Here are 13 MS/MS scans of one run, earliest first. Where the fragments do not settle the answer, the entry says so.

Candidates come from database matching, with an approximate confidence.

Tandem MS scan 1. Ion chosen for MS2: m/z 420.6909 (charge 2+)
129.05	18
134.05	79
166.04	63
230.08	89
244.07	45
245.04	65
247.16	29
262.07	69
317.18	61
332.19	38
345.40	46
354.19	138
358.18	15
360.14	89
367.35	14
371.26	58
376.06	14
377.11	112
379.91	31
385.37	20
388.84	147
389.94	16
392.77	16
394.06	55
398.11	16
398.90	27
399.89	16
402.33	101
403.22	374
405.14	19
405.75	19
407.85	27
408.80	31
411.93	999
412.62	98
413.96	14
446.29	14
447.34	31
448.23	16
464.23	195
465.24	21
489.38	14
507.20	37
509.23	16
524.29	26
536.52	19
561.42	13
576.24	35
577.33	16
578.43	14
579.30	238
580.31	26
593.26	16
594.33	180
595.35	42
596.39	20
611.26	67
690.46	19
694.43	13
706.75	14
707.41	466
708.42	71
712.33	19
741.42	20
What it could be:
* KTSFDQD [secure, 99%]
Fragment assignments:
precursor-H2O^2 411.93
b_6 707.41
b_5 579.30
b_4 464.23
b_6^2 354.19
y_3 377.11
precursor-NH3^2 412.62
b_2 230.08
y_3-NH3 360.14
y_1 134.05
b_6 iso1 708.42
y_2 262.07
y_5 611.26
y_2-NH3 245.04
b_3 317.18
y_2-H2O 244.07
y_4-NH3 507.20
b_4-NH3 447.34
y_4 524.29
b_5 iso1 580.31
b_4 iso1 465.24

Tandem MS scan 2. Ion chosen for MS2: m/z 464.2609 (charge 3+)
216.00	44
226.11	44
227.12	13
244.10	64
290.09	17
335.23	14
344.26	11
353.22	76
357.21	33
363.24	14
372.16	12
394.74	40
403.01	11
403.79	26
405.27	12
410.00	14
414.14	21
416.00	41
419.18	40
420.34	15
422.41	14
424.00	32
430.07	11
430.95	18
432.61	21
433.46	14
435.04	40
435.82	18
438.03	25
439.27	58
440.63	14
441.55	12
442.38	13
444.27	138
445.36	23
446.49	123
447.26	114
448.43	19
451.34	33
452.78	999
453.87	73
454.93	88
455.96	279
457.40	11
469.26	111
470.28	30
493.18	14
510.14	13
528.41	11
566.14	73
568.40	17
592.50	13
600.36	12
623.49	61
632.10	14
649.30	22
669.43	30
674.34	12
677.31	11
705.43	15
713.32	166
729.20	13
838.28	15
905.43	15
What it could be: no confident match

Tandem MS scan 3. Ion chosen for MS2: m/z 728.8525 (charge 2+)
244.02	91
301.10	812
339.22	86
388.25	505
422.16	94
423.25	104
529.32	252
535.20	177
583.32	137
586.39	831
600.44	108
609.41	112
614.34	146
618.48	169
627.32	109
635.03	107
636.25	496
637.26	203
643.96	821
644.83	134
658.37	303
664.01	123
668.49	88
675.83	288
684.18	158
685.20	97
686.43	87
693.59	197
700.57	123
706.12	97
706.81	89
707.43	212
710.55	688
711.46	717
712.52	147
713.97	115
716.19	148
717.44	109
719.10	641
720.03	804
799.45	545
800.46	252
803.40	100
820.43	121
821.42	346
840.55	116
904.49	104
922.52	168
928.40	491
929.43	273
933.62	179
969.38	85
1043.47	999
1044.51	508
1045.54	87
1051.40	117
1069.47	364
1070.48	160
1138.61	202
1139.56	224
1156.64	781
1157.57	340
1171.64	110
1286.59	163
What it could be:
* GLDKDEYTFSPGK [secure, 99%]
Fragment assignments:
y_9 1043.47
y_10^2 586.39
y_11^2 643.96
y_3 301.10
precursor-H2O^2 720.03
b_10 1156.64
y_7 799.45
y_9 iso1 1044.51
y_4 388.25
y_6 636.25
y_8 928.40
b_9 1069.47
b_7 821.42
b_10 iso1 1157.57
b_6 658.37
y_8 iso1 929.43
y_7 iso1 800.46
b_5 529.32
b_10-NH3 1139.56
y_6 iso1 637.26
b_10-H2O 1138.61
y_5 or b_9^2 535.20
b_8 922.52
y_11 1286.59
b_9 iso1 1070.48
y_12^2 700.57
b_9-H2O 1051.40
y_10 1171.64
b_11^2 627.32
b_8-H2O 904.49
b_7-H2O 803.40

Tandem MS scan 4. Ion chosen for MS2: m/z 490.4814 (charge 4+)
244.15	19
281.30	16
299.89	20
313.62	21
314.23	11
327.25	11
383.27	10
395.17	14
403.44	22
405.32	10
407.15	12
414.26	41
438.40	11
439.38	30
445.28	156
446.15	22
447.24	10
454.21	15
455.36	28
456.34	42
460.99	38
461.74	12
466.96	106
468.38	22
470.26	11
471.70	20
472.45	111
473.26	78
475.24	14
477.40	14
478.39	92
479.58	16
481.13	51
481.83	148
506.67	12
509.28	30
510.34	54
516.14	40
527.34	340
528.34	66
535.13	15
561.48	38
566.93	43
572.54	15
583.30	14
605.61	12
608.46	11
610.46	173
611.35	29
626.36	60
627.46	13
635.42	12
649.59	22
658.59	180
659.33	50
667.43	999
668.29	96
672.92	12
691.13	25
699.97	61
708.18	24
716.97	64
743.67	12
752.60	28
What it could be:
* KVVEAVNSDSDSEFGIPK with a calcium ion in place of two protons (+37.947 Da) (unlocalised) [probable, 90%]
Fragment assignments:
y_12^2 667.43
b_5 527.34
y_12-H2O^2 or y_12-NH3^2 658.59
y_11^2 610.46
b_5 iso1 528.34
y_13^2 716.97
b_13^2 699.97
b_6 626.36
b_5-NH3 510.34
y_10^2 566.93
b_4 456.34
y_4 414.26
y_5 561.48
b_6 iso1 627.46

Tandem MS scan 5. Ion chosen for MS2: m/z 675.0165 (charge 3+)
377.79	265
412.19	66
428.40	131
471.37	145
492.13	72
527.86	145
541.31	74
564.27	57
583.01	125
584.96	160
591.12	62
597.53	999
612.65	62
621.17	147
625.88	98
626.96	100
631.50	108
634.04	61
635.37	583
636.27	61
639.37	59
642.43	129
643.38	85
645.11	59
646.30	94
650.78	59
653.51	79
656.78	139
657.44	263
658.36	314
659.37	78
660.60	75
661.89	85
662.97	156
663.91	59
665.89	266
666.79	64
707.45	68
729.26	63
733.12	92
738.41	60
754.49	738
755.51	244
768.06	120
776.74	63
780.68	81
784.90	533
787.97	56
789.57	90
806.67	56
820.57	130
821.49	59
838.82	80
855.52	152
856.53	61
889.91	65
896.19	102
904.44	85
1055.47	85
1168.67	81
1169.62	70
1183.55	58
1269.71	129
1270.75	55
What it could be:
* SGAPVEGAGEEALTPSVPINK [probable, 90%]
Fragment assignments:
y_7 754.49
b_14^2 635.37
y_7^2 377.79
y_6 657.44
y_7 iso1 755.51
b_13^2 or y_11^2 584.96
y_8 855.52
y_4 471.37
b_10^2 or y_8^2 428.40
b_14 1269.71
b_17-H2O^2 768.06
y_15-H2O^2 733.12
b_12 1055.47
y_18^2 904.44
y_11 or b_13 1168.67
b_6 541.31
b_5 412.19
y_8 iso1 856.53
y_6-H2O 639.37
y_16^2 806.67
b_14 iso1 1270.75

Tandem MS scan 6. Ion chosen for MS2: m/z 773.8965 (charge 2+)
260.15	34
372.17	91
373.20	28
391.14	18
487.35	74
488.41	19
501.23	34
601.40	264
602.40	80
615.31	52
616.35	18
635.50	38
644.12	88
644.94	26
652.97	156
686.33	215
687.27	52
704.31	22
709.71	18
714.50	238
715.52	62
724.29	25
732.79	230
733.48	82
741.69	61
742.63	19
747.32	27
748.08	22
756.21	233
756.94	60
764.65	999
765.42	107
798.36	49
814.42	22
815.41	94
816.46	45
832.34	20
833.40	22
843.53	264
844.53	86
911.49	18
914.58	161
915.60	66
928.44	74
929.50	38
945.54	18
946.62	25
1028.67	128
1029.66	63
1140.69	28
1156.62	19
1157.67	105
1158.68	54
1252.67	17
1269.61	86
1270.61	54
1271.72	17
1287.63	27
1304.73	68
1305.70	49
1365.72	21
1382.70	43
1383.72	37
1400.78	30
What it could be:
* QIM(ox)EN(deam)AEINNIIK [favoured, 70%]
* Q(deam)IM(ox)ENAEINNIIK [outside chance, 30%]
Fragment assignments (best match):
precursor-H2O^2 764.65
y_7 843.53
y_5 601.40
y_6 714.50
b_6-H2O 686.33
y_8 914.58
b_7-H2O 815.41
b_3-NH3 372.17
b_11-H2O 1269.61
y_7 iso1 844.53
y_5 iso1 602.40
b_8-H2O 928.44
y_4 487.35
y_8 iso1 915.60
y_6 iso1 715.52
b_5-H2O 615.31
b_12-H2O 1382.70
b_4-NH3 501.23
y_2 260.15
y_10-H2O 1140.69
b_6 704.31
b_7 833.40
b_10-H2O 1156.62
y_4 iso1 488.41

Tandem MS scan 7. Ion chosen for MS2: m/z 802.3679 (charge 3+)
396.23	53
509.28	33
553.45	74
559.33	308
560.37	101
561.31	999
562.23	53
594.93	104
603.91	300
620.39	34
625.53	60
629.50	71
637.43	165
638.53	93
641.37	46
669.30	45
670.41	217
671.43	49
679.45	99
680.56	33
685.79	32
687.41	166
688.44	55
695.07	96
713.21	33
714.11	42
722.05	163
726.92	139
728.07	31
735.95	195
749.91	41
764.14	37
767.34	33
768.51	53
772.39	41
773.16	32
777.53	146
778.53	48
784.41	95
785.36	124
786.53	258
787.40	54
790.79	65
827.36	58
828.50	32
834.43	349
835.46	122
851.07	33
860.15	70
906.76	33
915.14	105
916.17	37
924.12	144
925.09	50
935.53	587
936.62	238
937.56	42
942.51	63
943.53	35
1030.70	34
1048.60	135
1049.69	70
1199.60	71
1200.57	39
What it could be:
* IKHFDGEDYTC(triox)ITFQPDLSK [probable, 90%]
Fragment assignments:
y_8 935.53
y_7 834.43
y_5 559.33
b_10^2 603.91
b_13^2 786.53
y_8 iso1 936.62
b_12^2 735.95
y_6 687.41
y_18^3 722.05
b_13-H2O^2 777.53
b_15^2 924.12
b_12-H2O^2 726.92
y_9 1048.60
y_7 iso1 835.46
b_15-H2O^2 915.14
b_10-H2O^2 594.93
y_5 iso1 560.37
b_11^2 679.45
y_10 1199.60
y_9 iso1 1049.69
b_8 942.51
b_7 827.36
y_6 iso1 688.44
b_5 641.37
y_10 iso1 1200.57
b_8 iso1 943.53
b_4-NH3 509.28
b_7 iso1 828.50

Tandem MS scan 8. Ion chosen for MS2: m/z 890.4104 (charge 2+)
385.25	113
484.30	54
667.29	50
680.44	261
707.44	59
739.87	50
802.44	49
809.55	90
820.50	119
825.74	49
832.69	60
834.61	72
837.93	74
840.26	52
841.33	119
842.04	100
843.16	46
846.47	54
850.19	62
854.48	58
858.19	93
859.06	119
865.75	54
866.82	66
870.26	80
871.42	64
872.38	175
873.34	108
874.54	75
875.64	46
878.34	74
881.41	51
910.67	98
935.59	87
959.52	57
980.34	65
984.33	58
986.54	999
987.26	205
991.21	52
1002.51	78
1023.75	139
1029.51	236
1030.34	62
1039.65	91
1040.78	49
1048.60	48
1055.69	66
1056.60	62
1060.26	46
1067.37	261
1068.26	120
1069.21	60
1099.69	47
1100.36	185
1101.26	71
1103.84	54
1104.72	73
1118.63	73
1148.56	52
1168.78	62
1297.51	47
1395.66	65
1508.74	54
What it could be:
* S(ph)ESDLEETEPVVIPR [uncertain, 60%]
* SES(ph)DLEETEPVVIPR [outside chance, 35%]
Fragment assignments (best match):
y_6 680.44
b_9 1100.36
precursor-H3PO4^2 841.33
y_3 385.25
y_8 910.67
y_9 1039.65
y_7 809.55
b_7 870.26
b_9-H3PO4 1002.51
b_9 iso1 1101.26
b_12 1395.66
y_4 484.30
b_13 1508.74
precursor-H2O^2 881.41
y_9 iso1 1040.78
b_12-H3PO4 1297.51

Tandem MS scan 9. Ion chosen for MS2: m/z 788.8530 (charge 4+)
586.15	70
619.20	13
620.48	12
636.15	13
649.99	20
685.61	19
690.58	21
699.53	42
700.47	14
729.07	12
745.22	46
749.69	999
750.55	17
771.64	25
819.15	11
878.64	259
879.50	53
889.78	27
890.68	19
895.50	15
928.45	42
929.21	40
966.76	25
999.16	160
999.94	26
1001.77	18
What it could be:
* ASPITNDGEDEFVPSDGLDKDEYTFSPGK with a sodium ion in place of a proton (+21.982 Da) (unlocalised) [uncertain, 40%]
Fragment assignments:
y_20^3 749.69
y_16^2 878.64
y_27^3 999.16
y_8 928.45

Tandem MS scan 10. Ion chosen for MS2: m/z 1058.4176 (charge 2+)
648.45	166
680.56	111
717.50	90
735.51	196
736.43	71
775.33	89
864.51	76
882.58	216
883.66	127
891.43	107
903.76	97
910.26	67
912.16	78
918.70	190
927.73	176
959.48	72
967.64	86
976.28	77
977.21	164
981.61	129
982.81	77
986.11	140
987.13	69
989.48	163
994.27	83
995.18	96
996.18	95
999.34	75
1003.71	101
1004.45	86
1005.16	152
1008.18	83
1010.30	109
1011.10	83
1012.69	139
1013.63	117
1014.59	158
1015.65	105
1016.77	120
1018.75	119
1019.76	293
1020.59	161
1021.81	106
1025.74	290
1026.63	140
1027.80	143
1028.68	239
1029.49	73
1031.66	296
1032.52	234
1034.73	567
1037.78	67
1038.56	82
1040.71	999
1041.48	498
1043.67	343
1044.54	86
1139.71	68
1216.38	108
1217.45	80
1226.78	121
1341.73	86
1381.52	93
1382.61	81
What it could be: no peptide assigned

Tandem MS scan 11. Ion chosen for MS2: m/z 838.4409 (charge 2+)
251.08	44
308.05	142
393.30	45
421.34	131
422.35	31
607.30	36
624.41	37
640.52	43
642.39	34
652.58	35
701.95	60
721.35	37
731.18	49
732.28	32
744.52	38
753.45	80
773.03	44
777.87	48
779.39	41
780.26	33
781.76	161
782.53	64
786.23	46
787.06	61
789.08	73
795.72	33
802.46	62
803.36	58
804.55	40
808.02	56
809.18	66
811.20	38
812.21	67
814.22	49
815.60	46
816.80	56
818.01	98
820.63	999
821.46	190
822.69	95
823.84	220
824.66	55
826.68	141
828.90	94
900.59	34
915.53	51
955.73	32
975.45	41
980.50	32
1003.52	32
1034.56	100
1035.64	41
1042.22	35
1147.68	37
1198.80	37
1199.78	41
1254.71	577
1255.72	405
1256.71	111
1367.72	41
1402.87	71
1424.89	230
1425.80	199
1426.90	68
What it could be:
* LHGLPEQFLYGTATK at M+1 [favoured, 75%]
* LHGLPEQ(deam)FLYGTATK [outside chance, 15%]
Fragment assignments (best match):
y_11 1254.71
y_13 1424.89
y_13 iso1 1425.80
y_14^2 781.76
b_3 308.05
b_4 421.34
precursor-H2O^2 828.90
y_7 753.45
a_4 393.30
b_2 251.08
y_6 640.52
y_12 1367.72
b_9 1035.64
b_10 1198.80
y_8 900.59
b_4 iso1 422.35

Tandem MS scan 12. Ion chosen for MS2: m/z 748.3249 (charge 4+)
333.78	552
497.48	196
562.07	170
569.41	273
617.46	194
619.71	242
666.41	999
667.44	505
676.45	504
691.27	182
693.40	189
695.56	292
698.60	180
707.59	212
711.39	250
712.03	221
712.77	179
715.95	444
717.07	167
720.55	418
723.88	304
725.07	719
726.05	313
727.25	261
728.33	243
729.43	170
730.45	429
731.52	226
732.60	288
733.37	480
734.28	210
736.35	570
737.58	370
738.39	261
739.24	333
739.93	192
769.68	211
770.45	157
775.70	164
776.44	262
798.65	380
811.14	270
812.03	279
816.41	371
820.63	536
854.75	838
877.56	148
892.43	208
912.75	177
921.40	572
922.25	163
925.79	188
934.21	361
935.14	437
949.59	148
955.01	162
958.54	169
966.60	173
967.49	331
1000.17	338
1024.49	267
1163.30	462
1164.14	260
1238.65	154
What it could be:
* KTSFDQDSDVDIFPSDFPTEPPSLPR with an iron(III) ion in place of three protons (+52.911 Da) (unlocalised) [uncertain, 40%]
Fragment assignments:
y_6 666.41
y_6^2 333.78
y_14^2 820.63
y_6 iso1 667.44
b_12^2 676.45
b_20^2 1163.30
b_14^2 798.65
y_16^2 934.21
y_5 569.41
b_9 1024.49
b_11^2 619.71
b_8-NH3 892.43
y_9^2 497.48
b_11 1238.65

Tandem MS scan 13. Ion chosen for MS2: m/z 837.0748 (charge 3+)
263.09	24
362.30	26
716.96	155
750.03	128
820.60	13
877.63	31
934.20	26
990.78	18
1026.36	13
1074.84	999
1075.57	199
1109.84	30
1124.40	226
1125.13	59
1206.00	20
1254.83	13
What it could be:
* VYVPALIFGQLLTSSNYDDDEK with a sodium ion in place of a proton (+21.982 Da) (unlocalised) [uncertain, 40%]
Fragment assignments:
y_19^2 1074.84
y_20^2 1124.40
y_15^2 877.63
b_3 362.30
b_2 263.09

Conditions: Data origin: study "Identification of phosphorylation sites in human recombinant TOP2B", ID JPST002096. Biological source: Homo sapiens. Recorded for this sample: strain: HEK293 (protein source); material: recombinant deubiquitinated TOP2B protein, gel band; method: nano C18 LC-MS/MS, LTQ-Orbitrap Velos Pro, CID top-10. The enzyme used for digestion was trypsin. Fragmented by CID. Fragment tolerance: 0.5 m/z.